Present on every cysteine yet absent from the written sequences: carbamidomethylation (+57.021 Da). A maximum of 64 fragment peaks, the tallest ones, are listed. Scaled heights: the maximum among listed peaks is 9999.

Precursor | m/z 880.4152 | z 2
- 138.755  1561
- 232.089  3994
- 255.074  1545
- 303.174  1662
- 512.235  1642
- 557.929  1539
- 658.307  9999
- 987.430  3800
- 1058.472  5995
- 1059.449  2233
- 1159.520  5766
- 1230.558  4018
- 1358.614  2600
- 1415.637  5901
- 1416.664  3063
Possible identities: {"SGSIGGAATANNTPEEQR": "99%"}
Calculated monoisotopic mass: 1758.8133 Da
Intensity explained: 82%
Bond coverage: 9 of 17
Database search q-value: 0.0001
Stretches of unproven order: S1-S3, G6-A7, N11-T13, P14-E16, Q17-R18
What each peak is:
b3: 232.089
y2: 303.174
b7-H2O: 512.235
y5: 658.307
y8: 987.430
y9: 1058.472
y10: 1159.520
y11: 1230.558
y13: 1358.614
y14: 1415.637

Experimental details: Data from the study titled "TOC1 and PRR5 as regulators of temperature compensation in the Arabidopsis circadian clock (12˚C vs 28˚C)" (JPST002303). Source organism: Arabidopsis thaliana. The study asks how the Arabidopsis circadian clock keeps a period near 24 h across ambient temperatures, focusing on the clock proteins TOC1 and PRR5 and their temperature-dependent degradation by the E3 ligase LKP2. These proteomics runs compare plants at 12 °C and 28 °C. Digestion enzyme: trypsin. Which instrument and fragmentation? Orbitrap Exploris 480 and HCD.